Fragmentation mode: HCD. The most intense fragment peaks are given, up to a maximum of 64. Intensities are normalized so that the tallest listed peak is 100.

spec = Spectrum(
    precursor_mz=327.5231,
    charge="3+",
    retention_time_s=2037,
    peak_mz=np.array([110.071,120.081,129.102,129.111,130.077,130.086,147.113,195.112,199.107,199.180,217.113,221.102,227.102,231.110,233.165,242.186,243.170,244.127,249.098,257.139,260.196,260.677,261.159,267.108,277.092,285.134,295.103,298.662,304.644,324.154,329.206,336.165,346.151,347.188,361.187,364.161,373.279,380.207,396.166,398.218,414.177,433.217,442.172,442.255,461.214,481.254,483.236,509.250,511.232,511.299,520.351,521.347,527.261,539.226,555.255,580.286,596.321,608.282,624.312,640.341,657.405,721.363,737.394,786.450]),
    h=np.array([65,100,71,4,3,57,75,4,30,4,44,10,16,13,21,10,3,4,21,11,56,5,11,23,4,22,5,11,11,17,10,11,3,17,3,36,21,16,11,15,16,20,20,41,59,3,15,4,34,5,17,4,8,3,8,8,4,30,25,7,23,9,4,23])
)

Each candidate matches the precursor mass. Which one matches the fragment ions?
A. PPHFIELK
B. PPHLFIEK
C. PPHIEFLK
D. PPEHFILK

D. How many b and y ions match? 7 for A, 4 for B, 7 for C and 17 for D.

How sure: 99%
Assigned peaks: 110.071 imm H; 120.081 imm F; 129.102 y1-H2O; 130.086 y1-NH3; 147.113 y1; 195.112 b2; 199.107 internal-PE-CO; 227.102 internal-PE; 231.110 b4++; 233.165 internal-FI-CO; 242.186 y2-H2O; 243.170 y2-NH3; 249.098 internal-EH-H2O; 257.139 internal-HF-CO; 260.196 y2; 260.677 y4++; 261.159 internal-FI; 267.108 internal-EH; 285.134 internal-HF; 304.644 b5++; 324.154 b3; 329.206 y5++; 346.151 internal-PEH-H2O; 361.187 b6++; 364.161 internal-PEH; 373.279 y3; 396.166 internal-EHF-H2O; 398.218 internal-HFI; 414.177 internal-EHF; 433.217 a4; 442.255 y7++; 461.214 b4; 511.232 internal-PEHF; 511.299 internal-HFIL; 520.351 y4; 527.261 internal-EHFI; 580.286 a5; 608.282 b5; 624.312 internal-PEHFI; 657.405 y5; 721.363 b6; 737.394 internal-PEHFIL; 786.450 y6